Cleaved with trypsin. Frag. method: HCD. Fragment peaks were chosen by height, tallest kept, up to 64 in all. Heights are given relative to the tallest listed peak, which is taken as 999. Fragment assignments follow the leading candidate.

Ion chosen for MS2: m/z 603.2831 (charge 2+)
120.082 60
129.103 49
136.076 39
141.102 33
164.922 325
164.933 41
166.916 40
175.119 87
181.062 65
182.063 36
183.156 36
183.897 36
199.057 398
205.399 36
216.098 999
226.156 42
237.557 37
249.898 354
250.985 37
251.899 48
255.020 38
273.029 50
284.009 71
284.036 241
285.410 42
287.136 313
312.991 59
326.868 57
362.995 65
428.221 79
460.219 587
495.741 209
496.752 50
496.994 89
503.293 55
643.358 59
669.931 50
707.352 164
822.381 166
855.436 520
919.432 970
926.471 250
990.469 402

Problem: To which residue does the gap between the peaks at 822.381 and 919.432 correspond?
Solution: Delta = 97.051; match: proline (P) (residue mass 97.053).

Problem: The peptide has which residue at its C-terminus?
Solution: Arginine (R)

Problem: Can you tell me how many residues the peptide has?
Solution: 11 residues.

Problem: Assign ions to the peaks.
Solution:
- 175.119: y_1
- 503.293: y_4
- 707.352: y_6
- 822.381: y_7
- 919.432: y_8
- 460.219: y_8++
- 990.469: y_9
- 495.741: y_9++
- 216.098: b_2
- 287.136: b_3
- 643.358: y_6-CH4SO
- 855.436: y_8-CH4SO
- 428.221: y_8-CH4SO++
- 926.471: y_9-CH4SO

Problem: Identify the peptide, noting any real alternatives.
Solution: SQAPDGM(+15.99)QSLR
Match probability: 99%
Could also be: none

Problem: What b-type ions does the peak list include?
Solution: b2 and b3.

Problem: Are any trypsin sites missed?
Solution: No site was missed.